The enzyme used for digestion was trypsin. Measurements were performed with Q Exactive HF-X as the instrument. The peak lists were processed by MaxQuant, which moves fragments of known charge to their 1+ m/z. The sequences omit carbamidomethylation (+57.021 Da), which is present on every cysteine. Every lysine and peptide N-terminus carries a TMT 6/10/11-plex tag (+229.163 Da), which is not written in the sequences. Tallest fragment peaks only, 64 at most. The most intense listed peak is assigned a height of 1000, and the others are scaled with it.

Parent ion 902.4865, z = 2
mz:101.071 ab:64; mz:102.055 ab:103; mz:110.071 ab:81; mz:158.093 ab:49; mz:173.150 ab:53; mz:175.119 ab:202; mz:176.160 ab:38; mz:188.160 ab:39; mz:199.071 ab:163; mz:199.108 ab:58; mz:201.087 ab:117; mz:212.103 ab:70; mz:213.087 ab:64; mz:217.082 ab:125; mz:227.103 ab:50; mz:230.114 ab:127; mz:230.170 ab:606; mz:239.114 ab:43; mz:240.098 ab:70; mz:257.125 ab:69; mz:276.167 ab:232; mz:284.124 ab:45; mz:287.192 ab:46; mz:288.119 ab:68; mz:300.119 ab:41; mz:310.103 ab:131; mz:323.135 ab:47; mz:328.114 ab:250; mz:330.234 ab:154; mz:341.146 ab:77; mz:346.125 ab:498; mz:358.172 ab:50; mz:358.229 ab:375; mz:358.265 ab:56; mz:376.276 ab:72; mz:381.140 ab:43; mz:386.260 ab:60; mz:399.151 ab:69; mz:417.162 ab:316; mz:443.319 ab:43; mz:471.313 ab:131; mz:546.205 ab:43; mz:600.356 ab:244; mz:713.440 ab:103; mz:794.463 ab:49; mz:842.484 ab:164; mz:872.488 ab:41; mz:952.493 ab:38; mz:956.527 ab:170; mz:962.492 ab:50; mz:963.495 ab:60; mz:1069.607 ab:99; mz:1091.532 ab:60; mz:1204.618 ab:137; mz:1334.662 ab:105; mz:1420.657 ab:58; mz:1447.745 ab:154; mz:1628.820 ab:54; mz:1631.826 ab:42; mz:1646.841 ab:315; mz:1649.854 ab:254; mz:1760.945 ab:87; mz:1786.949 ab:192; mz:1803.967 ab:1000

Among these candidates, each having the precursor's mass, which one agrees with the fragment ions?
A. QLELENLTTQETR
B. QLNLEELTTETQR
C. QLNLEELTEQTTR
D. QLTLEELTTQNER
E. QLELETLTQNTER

Option: A; peptide: QLELENLTTQETR. Matches (b and y ions) = 12 for A, 5 for B, 6 for C, 3 for D and 9 for E.

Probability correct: 0.99
Fragment assignments:
Imm-Q: 101.071
Imm-E: 102.055
y1-NH3: 158.093
y1: 175.119
intact tag: 230.170
y2: 276.167
a1: 330.234
b1: 358.229
a2: 443.319
b2: 471.313
b3: 600.356
b4: 713.440
b5: 842.484
b6: 956.527
y8: 962.492
y8 iso1: 963.495
b7: 1069.607
y9: 1091.532
y10: 1204.618
p: 1803.967